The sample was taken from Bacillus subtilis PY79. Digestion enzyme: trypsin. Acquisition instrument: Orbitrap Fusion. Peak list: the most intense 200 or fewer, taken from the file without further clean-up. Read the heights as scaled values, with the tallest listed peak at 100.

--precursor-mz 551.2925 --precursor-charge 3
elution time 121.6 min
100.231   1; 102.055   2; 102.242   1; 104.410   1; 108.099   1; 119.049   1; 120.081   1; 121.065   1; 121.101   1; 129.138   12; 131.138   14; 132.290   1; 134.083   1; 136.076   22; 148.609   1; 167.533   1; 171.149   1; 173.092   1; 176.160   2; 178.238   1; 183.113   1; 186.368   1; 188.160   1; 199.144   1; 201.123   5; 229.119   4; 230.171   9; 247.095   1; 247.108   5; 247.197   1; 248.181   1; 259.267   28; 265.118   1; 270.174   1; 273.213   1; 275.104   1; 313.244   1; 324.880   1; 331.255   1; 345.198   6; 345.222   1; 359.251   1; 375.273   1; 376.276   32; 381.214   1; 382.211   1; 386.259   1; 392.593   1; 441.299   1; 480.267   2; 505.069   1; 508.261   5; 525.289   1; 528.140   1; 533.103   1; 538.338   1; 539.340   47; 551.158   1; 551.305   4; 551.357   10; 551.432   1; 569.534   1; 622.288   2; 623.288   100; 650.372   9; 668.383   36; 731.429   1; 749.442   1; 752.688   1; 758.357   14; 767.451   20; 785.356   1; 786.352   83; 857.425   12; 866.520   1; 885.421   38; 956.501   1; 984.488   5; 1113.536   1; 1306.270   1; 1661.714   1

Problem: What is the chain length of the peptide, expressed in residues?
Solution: Residue count: 9.

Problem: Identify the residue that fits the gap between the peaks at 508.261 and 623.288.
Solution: They sit 115.027 apart, and that matches aspartate (D) (residue mass 115.027).

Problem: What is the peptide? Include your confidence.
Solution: (+229.16)-DYDYVVEYK(+229.16)
Reliability: near certain, 99%

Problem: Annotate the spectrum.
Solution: 102.06: immonium E, 129.14: reporter, 131.14: reporter, 136.08: immonium Y, 171.15: VV-CO internal, 199.14: VV internal, 201.12: VE-CO internal, 229.12: VE internal, 230.17: tag ion, 270.17: y2^2, 345.20: b1, 359.25: y1-NH3, 376.28: y1, 382.21: y7^3, 480.27: a2, 508.26: b2, 539.34: y2, 623.29: b3, 650.37: y3-H2O, 668.38: y3, 749.44: y4-H2O, 758.36: a4, 767.45: y4, 786.35: b4, 857.43: a5, 866.52: y5, 885.42: b5, 984.49: b6, 1113.54: b7